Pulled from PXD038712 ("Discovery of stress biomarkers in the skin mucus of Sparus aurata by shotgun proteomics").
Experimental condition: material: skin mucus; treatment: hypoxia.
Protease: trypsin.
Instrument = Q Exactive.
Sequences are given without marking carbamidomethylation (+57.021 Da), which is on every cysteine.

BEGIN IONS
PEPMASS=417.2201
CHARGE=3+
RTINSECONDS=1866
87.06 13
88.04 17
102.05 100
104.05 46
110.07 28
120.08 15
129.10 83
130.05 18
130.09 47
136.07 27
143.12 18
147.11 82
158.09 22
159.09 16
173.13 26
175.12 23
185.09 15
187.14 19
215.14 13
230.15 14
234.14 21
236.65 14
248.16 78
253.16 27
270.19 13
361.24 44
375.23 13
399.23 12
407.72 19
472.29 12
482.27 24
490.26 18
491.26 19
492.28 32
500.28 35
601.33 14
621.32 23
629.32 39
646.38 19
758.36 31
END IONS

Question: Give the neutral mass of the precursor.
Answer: First m/z − 1.00728, then × 3: 1248.638 Da.

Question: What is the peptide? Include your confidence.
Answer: LRETEEMLTK
How sure: high

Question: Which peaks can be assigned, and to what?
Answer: imm. E = 102.05; imm. M = 104.05; y1-18 = 129.10; y1-17 = 130.09; y1 = 147.11; LT-28 internal = 187.14; LT internal = 215.14; y2-18 = 230.15; y2 = 248.16; b2-17 = 253.16; b2 = 270.19; y3 = 361.24; b3 = 399.23; a4 = 472.29; b4-18 = 482.27; y4 = 492.28; b4 = 500.28; a5 = 601.33; y5 = 621.32; b5 = 629.32; b6 = 758.36